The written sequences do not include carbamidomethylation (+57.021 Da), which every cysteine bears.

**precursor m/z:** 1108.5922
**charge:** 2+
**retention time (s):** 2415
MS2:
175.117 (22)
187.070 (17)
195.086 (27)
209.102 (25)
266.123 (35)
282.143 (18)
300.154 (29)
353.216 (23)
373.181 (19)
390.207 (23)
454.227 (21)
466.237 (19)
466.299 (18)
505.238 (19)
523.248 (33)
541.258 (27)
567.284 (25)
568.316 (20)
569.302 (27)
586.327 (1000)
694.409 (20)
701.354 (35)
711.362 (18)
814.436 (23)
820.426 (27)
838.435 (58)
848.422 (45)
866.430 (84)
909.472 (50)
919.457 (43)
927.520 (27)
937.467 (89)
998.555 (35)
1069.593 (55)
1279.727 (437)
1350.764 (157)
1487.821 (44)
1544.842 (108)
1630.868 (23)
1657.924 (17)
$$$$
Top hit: EGIATSIGHAPIAALIDPVAGSR
Assignment confidence: 90%
Modifications: none
Monoisotopic mass: 2215.1961 Da
Bonds covered: 15 of 22
Protein's organism: Flavobacterium johnsoniae
Residues the ladder does not order: E1-G2, A4-S6, P11-I12, P18-V19, A20-S22
Marked peaks:
175.117,y1+
187.070,b2+
195.086,int. GH
209.102,int. HA
266.123,int. GHA
282.143,b3-H2O+
300.154,b3+
353.216,int. APIA
373.181,y4-NH3+
390.207,y4+
454.227,b5-H2O+
466.299,int. PIAAL
541.258,b6-H2O+
568.316,y6-H2O+
569.302,y6-NH3+
586.327,y6+
701.354,y7+
711.362,b8-H2O+
814.436,y8+
838.435,a9+
848.422,b9-H2O+
866.430,b9+
909.472,a10+
919.457,b10-H2O+
927.520,y9+
937.467,b10+
998.555,y10+
1069.593,y11+
1279.727,y13+
1350.764,y14+
1487.821,y15+
1544.842,y16+
1630.868,b17+
1657.924,y17+

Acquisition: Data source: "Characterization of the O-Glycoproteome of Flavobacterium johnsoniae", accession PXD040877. Species of origin: Flavobacterium johnsoniae UW101. Recorded for this sample: strain: UW101; material: soluble fraction; extract: SDS-PAGE gel bands, trypsin digest. The proteins had been digested by trypsin. Tandem mass spectra were obtained on Orbitrap Fusion Lumos.